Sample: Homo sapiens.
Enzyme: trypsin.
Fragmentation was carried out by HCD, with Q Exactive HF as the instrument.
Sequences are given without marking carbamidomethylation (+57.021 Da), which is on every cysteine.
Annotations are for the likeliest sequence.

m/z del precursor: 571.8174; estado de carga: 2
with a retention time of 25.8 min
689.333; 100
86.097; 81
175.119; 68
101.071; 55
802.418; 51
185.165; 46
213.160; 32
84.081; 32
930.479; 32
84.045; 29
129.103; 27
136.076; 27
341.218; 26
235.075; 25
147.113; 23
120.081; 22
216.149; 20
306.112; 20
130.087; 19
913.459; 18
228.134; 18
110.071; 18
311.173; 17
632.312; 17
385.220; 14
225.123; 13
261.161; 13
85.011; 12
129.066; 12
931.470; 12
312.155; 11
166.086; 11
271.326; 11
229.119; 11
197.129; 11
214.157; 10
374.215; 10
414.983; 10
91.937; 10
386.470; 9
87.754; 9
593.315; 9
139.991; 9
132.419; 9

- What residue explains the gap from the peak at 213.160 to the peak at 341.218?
  With a residue mass of 128.059, glutamine (Q) matches the gap of 128.058.

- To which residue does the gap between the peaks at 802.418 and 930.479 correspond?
  The gap amounts to 128.061; the matching residue is glutamine (Q) at residue mass 128.059.

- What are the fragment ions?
  175.12 (y1), 374.22 (y3), 632.31 (y6), 689.33 (y7), 802.42 (y8), 930.48 (y9), 213.16 (b2), 341.22 (b3), 185.17 (a2), 228.13 (int. VQ), 84.05 (immonium Q-17), 86.10 (immonium L/I), 101.07 (immonium Q)

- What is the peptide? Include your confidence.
  IVQLGGSNAQR (confidence 99%)

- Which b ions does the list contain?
  b2 and b3.

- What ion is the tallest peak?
  Ion y7 is the peak at m/z 689.333: the last 7 residues (GGSNAQR), charge 1+.